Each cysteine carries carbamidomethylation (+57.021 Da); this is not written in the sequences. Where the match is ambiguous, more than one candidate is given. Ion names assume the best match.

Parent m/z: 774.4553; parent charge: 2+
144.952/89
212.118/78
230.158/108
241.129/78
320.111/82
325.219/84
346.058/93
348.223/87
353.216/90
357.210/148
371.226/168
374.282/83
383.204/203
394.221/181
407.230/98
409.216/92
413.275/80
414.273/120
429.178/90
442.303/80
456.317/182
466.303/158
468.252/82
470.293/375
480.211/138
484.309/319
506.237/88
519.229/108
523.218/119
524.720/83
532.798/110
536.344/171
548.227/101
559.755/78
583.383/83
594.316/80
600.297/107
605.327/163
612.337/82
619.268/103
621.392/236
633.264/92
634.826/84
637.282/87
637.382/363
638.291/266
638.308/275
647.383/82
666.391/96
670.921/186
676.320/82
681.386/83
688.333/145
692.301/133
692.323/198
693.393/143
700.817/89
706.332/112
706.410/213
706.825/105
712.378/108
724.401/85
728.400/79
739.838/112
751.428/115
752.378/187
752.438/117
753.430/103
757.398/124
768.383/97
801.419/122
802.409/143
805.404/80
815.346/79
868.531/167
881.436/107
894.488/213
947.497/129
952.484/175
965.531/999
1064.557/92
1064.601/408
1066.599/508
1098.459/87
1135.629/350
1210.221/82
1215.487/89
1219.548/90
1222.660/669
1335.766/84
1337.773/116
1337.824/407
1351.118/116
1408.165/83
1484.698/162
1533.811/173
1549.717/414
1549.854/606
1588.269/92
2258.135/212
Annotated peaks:
y5	621.392
y8 +TEN	965.531
y9 +V	1064.601
y9²⁺	532.798
y10 +A	1135.629
y11 +S	1222.660
y12 +L	1335.766
b4	413.275
b5 +A	484.309
b6 +V	583.383
b5-H2O	466.303
a5	456.317
LSAV internal	371.226
Putative IDs:
#1 VLLSAVTENTFLIK (prob. 90%)
PTMs: none | Elemental formula: C72H122N16O21 | Matched intensity: 24% | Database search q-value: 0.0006 | From protein: Vitellogenin domain-containing protein (A0A8C1M6Q8) | Position in protein: 51-64 | Order not shown by the fragments: V1-L2, T7-N9, T10-K14

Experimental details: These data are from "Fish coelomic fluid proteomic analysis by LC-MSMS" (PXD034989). Protease used: trypsin. Recorded on timsTOF Pro.